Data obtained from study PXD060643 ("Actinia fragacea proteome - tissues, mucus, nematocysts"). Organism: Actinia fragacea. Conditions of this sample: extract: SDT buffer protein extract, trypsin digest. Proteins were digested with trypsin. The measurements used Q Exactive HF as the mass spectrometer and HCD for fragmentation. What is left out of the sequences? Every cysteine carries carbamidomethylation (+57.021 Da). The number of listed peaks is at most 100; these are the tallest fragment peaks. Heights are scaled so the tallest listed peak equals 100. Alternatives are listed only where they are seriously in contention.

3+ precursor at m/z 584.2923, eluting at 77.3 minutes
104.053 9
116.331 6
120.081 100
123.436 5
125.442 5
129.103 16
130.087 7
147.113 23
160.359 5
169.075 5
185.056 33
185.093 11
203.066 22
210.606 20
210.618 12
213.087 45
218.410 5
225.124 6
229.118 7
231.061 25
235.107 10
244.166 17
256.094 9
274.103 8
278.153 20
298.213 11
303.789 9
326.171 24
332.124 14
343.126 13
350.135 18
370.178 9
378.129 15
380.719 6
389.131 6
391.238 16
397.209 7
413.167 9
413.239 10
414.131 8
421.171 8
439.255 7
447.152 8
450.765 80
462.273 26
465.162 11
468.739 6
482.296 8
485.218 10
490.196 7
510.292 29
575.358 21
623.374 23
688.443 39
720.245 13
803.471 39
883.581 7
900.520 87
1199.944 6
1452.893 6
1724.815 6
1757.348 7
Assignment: DDFSDASLPDILALMK
Match confidence: 0.99
Other possibilities: none close
Modifications: none; Chemical formula: C77H123N17O27S; Theoretical neutral mass: 1749.8495 Da; Error: +3.2 ppm; Explained intensity: 75%; Cleavages seen: 11 of 15; Precursor neutral mass: 1749.855 Da
Ion assignments: 104.053 (immonium M), 120.081 (immonium F), 129.103 (y1-H2O), 130.087 (y1-NH3), 147.113 (y1), 185.093 (internal PD-CO), 203.066 (a2), 213.087 (internal PD), 229.118 (internal DI), 231.061 (b2), 235.107 (internal FS), 256.094 (internal SDA-H2O), 274.103 (internal SDA), 278.153 (y2), 298.213 (internal ILA), 326.171 (internal LPD), 350.135 (a3), 378.129 (b3), 391.238 (y3), 413.239 (internal DILA), 421.171 (internal FSDA), 439.255 (internal LPDI), 447.152 (b4-H2O), 450.765 (y8(2+)), 462.273 (y4), 465.162 (b4), 510.292 (internal PDILA), 575.358 (y5), 623.374 (internal PDILAL), 688.443 (y6), 720.245 (b7-H2O), 803.471 (y7), 900.520 (y8)